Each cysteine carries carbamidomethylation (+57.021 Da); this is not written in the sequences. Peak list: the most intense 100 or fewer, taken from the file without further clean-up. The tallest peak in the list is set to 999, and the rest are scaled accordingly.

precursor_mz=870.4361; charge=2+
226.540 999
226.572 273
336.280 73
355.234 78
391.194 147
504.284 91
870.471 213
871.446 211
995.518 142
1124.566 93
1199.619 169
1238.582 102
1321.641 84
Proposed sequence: LIQM[Oxidation]NESYQLLSER
How sure: 90%
Other candidates: none
Modifications: oxidation on M4
Formula: C74H122N20O26S
Error: +1.0 ppm
Share of listed intensity explained: 28%
From protein: V-type proton ATPase subunit a (FOMPIDRAFT_161737, S8E5Y5)
Residues: 119-132
Order taken from the database: L1-Q3, S7-L10, S12-R14
Peak assignments: 355.234 (b3) | 391.194 (y3) | 504.284 (y4) | 995.518 (y8) | 1124.566 (y9) | 1238.582 (y10) | 1321.641 (y11-CH4SO)

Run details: Species of origin: Fomitopsis pinicola. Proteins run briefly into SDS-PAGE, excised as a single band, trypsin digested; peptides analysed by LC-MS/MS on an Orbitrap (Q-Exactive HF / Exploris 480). The digesting enzyme was trypsin. Measured on Orbitrap Exploris 480.